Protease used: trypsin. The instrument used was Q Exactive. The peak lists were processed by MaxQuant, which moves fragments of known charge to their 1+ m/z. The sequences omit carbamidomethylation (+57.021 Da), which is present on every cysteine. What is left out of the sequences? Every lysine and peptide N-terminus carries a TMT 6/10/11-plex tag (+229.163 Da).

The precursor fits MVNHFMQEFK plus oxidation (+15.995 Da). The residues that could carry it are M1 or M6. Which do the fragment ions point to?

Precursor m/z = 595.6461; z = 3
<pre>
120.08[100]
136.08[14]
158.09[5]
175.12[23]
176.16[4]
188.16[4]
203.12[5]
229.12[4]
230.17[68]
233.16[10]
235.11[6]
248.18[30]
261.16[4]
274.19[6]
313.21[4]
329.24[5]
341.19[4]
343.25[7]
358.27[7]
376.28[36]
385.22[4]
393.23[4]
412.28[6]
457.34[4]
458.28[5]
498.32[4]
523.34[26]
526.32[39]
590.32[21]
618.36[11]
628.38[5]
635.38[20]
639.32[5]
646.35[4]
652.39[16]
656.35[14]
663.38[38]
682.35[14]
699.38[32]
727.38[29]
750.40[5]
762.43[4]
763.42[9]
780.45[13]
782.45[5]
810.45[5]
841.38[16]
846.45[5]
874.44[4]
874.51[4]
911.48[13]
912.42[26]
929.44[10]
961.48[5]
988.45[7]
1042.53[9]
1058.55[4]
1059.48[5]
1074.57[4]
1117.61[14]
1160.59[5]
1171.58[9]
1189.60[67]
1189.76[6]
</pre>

Checked against b3 at 590.32, b4 at 727.38 and y5 at 911.48: M1 fits, no fit for M6. Modified at M1: M[Oxidation]VNHFMQEFK.

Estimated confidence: 99%
Assigned peaks: imm(F) at 120.08, whole tag at 230.17, y1-H2O at 358.27, y1 at 376.28, b2-CH4SO at 412.28, y2 at 523.34, b3-CH4SO at 526.32, b3 at 590.32, y3 at 652.39, b4-CH4SO at 663.38, a4 at 699.38, b4 at 727.38, y4-H2O at 762.43, y4-NH3 at 763.42, y4 at 780.45, b5-CH4SO at 810.45, a5 at 846.45, b5 at 874.44, y5 at 911.48, y6 at 1058.55